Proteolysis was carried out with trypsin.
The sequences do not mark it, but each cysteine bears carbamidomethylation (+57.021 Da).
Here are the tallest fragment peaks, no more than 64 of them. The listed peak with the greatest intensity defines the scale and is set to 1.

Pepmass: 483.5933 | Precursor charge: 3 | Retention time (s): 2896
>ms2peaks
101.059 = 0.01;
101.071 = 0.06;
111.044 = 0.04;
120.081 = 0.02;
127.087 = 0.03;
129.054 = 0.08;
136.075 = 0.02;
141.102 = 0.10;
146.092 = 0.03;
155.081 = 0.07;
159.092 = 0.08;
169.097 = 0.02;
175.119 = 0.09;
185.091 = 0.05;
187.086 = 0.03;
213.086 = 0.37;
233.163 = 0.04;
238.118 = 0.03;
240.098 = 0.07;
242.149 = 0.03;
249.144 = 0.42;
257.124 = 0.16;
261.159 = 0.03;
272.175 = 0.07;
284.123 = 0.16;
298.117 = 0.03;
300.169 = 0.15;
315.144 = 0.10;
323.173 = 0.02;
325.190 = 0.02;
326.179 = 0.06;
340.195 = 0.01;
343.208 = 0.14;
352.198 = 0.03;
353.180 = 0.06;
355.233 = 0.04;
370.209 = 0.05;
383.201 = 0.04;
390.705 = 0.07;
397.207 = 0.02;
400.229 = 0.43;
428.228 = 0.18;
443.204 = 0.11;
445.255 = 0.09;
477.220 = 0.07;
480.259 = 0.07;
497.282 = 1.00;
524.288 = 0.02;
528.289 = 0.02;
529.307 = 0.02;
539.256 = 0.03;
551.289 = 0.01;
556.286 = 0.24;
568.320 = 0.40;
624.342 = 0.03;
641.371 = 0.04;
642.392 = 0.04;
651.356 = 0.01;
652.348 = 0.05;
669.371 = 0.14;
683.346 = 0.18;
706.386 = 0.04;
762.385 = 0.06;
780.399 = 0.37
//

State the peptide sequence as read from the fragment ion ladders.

The neutral mass is 1447.758 Da for the 3+ precursor at m/z 483.5933.

y ions in order from the C-terminus, measured from water plus a proton (19.018):
y1 175.119: +156.101 = R
y3 343.208: +168.089 = a gap (could be A + P, in either order)
y4 400.229: +57.021 = G
y5 497.282: +97.053 = P
y6 568.320: +71.038 = A
y7 683.346: +115.026 = D
y8 780.399: +97.053 = P
Last y -> MH+ (whole peptide): 668.37 = a gap, left open

We read the b series from the N-terminus, starting from a proton (1.007):
b2 300.169: +299.162 = a gap (could be L/I + W, in either order)
b3 428.228: +128.059 = Q
b4 556.286: +128.058 = Q
b5 669.371: +113.085 = L/I

What the steps support is <gap 299.162>QQLPDAPG<gap 168.089>R; they leave the rest open. Mass does not tell L from I, so L stands for either.

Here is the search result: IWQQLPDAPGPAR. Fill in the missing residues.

The gap of 299.162 is IW, calculated 299.163.
The gap of 168.089 is PA, calculated 168.090.
Its calculated mass is 1447.757 Da, and the precursor gives 1447.758.

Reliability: 0.99
Annotation:
101.071 → imm(Q)
127.087 → int PG-CO
141.102 → int AP-CO
155.081 → int PG
159.092 → imm(W)
169.097 → int AP
175.119 → y(1)
185.091 → int PD-CO
213.086 → int PD
242.149 → int QL
249.144 → y(5)²⁺
257.124 → int QQ
272.175 → a(2)
284.123 → int PDA
300.169 → b(2)
315.144 → int WQ
323.173 → int APGP
326.179 → y(3)-NH3
343.208 → y(3)
370.209 → int QQL
383.201 → y(4)-NH3
390.705 → y(8)²⁺
397.207 → int LPDA
400.229 → y(4)
428.228 → b(3)
443.204 → int WQQ
480.259 → y(5)-NH3
497.282 → y(5)
528.289 → a(4)
539.256 → b(4)-NH3
551.289 → y(6)-NH3
556.286 → b(4)
568.320 → y(6)
641.371 → a(5)
651.356 → b(5)-H2O
652.348 → b(5)-NH3
669.371 → b(5)
683.346 → y(7)
762.385 → y(8)-H2O
780.399 → y(8)